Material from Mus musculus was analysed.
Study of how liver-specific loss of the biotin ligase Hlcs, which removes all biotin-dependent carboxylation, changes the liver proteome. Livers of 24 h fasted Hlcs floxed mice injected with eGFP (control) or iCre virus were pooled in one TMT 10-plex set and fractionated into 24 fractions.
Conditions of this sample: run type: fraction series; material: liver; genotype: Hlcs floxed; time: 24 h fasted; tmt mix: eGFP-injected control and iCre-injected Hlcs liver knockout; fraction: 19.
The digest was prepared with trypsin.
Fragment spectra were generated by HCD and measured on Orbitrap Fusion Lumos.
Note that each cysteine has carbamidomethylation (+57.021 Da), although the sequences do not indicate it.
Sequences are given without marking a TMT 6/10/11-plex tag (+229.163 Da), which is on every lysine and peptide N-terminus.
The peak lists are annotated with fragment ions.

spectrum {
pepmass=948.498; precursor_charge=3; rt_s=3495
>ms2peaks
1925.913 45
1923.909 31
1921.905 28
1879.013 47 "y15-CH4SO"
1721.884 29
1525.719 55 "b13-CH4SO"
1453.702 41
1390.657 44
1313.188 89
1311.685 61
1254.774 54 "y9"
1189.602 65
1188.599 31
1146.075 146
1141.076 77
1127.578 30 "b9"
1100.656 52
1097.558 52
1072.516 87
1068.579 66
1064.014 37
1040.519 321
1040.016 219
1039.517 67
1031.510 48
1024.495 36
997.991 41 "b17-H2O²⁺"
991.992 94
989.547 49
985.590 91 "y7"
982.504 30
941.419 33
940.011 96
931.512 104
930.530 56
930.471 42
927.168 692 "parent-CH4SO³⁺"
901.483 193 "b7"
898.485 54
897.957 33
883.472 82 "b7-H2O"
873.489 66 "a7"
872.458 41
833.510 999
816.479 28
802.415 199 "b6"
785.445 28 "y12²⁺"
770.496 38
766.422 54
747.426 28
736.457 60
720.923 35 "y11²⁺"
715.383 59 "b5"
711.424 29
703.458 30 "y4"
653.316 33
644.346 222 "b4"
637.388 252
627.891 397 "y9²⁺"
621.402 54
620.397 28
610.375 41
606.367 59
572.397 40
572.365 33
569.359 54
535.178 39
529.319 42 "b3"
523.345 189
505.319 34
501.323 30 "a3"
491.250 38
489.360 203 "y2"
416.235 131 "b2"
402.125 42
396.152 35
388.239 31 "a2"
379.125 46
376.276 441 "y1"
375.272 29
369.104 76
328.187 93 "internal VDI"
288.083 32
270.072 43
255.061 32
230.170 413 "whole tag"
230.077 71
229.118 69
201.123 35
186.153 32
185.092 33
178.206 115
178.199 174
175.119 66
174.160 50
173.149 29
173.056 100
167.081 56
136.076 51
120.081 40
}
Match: GEIDASVPEM(ox)EADLRGPQVDIK
Probability: 99%
Modified residues: oxidation on M10
Formula: C116[13C]8H205N29[15N]2O42S
Monoisotopic mass: 2842.4788 Da
Cleavages seen: 14 of 21
Protein: AHNAK nucleoprotein (Ahnak, E9Q616)
Position in protein: 1909-1930
Residues whose order the peaks leave open: G1-E2, P8-E9, A12-D13, L14-R15, G16-Q18, V19-D20